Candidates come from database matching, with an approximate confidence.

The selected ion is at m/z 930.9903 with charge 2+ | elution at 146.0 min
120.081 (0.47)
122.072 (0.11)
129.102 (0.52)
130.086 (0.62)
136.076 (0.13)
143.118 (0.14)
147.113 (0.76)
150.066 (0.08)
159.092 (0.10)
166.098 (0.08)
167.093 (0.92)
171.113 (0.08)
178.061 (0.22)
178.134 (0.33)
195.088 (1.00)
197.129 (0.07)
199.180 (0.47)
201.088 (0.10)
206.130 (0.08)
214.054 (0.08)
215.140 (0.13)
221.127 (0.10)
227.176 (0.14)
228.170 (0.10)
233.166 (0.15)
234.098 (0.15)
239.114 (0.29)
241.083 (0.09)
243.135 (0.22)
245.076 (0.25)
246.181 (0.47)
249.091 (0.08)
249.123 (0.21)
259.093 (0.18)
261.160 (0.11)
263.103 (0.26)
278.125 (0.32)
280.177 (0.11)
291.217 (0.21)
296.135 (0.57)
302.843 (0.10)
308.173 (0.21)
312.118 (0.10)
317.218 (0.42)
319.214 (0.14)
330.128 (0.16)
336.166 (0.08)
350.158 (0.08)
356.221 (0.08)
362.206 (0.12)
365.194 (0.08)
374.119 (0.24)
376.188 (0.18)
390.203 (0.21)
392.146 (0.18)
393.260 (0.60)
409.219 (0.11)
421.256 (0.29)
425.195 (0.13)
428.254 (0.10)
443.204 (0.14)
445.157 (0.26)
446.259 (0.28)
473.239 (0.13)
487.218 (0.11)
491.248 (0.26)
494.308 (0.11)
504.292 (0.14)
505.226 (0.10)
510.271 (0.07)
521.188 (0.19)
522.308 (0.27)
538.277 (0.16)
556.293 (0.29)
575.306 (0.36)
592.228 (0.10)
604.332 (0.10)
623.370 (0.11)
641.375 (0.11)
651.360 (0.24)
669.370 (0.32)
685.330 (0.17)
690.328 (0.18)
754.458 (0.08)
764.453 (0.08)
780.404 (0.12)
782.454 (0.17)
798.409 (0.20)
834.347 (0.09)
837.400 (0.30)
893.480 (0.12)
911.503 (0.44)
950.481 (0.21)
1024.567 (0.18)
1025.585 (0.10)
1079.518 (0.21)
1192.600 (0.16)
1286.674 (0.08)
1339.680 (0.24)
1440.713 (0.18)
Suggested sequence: IIGHTFIEIFDEEAVK, probability 99%
Precursor mass error: -0.5 ppm
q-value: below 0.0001
From protein: GMP synthase [glutamine-hydrolyzing] (guaA, B4EY59)
Residues: 310-325
Precursor neutral mass: 1859.966 Da
Residues the ladder does not order: G3-H4
Peak identities: 147.113 y1, 130.086 y1-NH3, 393.260 a4, 296.135 int GHT, 129.102 y1-H2O, 246.181 y2, 199.180 a2, 120.081 imm F, 911.503 b8, 317.218 y3, 575.306 y5, 669.370 b6, 278.125 int GHT-H2O, 837.400 y7, 421.256 b4, 446.259 y4, 522.308 b5, 491.248 int TFIE, 445.157 int DEEA, 651.360 b6-H2O, 374.119 int DEE, 1339.680 y11, 1079.518 y9, 390.203 int FIE, 950.481 y8, 308.173 int IGH, 521.188 int FDEE, 392.146 int FDE, 1440.713 y12, 376.188 int IFD, 690.328 y6, 1024.567 b9, 782.454 b7, 1192.600 y10, 330.128 int EEA, 443.204 int GHTF, 227.176 b2, 504.292 b5-H2O, 893.480 b8-H2O, 362.206 int TFI, 409.219 int IGHT, 641.375 a6, 494.308 a5, 505.226 int EIFD, 428.254 y4-H2O, 312.118 int EEA-H2O, 228.170 y2-H2O, 764.453 b7-H2O, 754.458 a7, 1286.674 b11

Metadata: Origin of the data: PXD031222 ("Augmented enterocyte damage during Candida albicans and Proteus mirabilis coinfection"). Organisms in this study: Candida albicans and Proteus mirabilis HI4320. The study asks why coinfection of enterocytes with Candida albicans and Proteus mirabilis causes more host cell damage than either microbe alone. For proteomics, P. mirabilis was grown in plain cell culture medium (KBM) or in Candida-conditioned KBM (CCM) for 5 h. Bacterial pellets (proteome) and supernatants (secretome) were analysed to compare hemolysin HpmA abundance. The sample: strain: HI4320; medium: KBM cell culture medium; treatment: none (unconditioned medium); time: 5 h. Digestion of the proteins employed trypsin. Acquired on Q Exactive HF.